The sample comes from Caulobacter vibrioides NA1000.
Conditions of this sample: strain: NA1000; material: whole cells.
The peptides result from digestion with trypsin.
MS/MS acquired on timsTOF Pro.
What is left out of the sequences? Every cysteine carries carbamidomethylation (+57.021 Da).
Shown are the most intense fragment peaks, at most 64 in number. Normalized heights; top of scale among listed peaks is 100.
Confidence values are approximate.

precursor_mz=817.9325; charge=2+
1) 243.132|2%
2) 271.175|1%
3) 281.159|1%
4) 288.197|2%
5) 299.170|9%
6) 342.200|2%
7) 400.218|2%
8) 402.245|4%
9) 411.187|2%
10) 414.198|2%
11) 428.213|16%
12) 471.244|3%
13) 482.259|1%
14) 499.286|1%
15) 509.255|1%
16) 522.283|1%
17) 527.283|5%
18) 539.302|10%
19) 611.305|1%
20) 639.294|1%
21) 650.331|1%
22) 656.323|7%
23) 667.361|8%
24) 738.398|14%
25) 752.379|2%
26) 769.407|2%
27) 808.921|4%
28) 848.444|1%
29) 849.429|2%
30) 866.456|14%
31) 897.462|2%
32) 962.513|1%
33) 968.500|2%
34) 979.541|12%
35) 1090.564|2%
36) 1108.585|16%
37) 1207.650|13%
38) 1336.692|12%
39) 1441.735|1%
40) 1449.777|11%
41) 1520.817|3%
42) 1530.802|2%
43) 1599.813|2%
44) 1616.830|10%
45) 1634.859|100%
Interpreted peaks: prec 1634.859 | b4 428.213 | y9 1108.585 | y6 738.398 | y7 866.456 | y10 1207.650 | y8 979.541 | y11 1336.692 | y12 1449.777 | y4 539.302 | b3 299.170 | y5 667.361 | b6 656.323 | b5 527.283 | prec-H2O²⁺ 808.921 | y3 402.245 | y13 1520.817 | int(LEVE) 471.244 | y9-H2O 1090.564 | b7 769.407 | b4-NH3 411.187 | int(LE) 243.132 | int(LEV) 342.200 | y7-NH3 849.429 | a4 400.218 | b9 968.500 | b7-NH3 752.379 | b8 897.462 | y5-NH3 650.331 | b6-NH3 639.294 | a5 499.286 | a3 271.175 | b3-H2O 281.159 | y8-NH3 962.513
Sequences that fit:
1. NALEVELQAQHNLR (99%)
Mods: none; Calculated monoisotopic mass: 1633.8536 Da; Mass error: -1.9 ppm; Matched intensity: 92%; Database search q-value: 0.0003